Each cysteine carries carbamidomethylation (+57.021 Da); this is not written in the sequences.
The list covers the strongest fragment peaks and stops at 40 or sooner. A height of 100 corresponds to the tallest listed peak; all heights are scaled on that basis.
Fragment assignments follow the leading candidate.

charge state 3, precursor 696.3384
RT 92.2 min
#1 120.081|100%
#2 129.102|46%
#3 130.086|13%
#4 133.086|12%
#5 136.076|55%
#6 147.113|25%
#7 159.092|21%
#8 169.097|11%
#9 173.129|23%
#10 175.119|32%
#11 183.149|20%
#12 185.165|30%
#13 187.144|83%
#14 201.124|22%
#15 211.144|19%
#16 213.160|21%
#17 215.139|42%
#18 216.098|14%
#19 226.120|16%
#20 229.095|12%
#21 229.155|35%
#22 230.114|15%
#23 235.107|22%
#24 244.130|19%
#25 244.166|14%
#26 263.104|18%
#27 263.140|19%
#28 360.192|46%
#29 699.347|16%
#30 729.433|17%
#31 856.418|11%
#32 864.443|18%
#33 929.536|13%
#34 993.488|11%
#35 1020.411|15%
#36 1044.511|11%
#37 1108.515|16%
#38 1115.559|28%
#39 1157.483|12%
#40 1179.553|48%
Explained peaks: 147.113: y1 +K, 1020.411: y11, 1157.483: y12 +H, 856.418: y18++, 263.104: b2 +FD, 129.102: y1-H2O, 130.086: y1-NH3, 235.107: a2, 120.081: imm(F)
Rank 1: FDLGSLLALHGESGGGEDGQK
Conf.: strong
Modifications: none; Elemental formula: C89H139N25O33; Error: -1.6 ppm; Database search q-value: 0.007; Residues whose order the peaks leave open: F1-D2, G4-L9, G11-Q20

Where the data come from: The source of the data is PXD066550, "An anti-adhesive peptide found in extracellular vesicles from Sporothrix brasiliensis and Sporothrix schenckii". Sample species: Sporothrix sp. The protein sample was treated with trypsin for digestion. Spectra from Orbitrap Exploris 480, fragmentation method HCD.